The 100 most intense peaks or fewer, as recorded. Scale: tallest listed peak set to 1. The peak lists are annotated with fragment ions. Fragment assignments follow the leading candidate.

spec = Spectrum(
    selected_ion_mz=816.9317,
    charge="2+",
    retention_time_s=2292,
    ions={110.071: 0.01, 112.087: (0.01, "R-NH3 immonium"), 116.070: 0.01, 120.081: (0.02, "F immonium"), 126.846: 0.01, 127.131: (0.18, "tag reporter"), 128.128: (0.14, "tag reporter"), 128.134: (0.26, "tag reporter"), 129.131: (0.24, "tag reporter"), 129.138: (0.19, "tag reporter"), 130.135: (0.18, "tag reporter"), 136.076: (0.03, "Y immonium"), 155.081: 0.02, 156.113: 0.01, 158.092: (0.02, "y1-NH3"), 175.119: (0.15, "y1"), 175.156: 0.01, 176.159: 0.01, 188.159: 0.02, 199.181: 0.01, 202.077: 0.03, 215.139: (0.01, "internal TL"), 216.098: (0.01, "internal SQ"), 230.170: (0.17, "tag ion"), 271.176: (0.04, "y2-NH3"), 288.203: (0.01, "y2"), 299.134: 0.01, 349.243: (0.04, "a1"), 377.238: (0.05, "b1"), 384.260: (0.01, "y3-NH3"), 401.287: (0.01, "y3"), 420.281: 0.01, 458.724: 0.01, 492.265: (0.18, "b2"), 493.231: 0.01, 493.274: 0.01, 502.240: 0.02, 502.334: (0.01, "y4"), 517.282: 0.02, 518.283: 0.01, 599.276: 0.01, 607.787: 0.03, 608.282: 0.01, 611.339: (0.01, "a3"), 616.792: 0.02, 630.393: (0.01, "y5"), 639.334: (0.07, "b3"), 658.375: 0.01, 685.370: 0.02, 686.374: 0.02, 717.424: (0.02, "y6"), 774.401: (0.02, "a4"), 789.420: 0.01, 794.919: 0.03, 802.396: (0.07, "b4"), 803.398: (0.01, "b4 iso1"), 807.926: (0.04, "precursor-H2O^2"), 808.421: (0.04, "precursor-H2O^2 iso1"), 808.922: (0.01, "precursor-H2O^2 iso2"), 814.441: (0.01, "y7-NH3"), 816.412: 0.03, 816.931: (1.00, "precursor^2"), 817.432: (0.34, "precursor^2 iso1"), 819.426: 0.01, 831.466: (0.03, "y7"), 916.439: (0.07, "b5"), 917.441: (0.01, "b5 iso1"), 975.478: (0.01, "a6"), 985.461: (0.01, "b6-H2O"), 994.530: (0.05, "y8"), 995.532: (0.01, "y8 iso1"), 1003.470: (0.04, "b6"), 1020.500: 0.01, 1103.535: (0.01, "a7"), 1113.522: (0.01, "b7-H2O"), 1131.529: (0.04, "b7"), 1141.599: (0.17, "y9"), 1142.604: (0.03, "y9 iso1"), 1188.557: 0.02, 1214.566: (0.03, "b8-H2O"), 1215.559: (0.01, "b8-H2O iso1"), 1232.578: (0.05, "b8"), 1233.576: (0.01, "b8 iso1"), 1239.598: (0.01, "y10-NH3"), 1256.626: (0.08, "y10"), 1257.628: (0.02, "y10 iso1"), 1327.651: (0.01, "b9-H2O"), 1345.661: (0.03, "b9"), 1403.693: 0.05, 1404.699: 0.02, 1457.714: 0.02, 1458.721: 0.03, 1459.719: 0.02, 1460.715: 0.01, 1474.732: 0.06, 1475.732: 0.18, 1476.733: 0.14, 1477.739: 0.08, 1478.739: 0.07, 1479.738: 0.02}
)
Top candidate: [TMT6plex]-FDFYNSQTLLR - 99%
Formula: C73[13C]4H114N17[15N]O21
Precursor mass error: -1.3 ppm
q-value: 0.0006
Neutral mass: 1631.849 Da

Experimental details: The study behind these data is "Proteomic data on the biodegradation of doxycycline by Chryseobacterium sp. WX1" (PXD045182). The material is from Chryseobacterium sp. P567. Sample details: strain: WX1; material: cells; time: 24 h; medium: doxycycline degradation medium. Proteolytic enzyme: trypsin. Spectra from Orbitrap Exploris 480, fragmentation method HCD.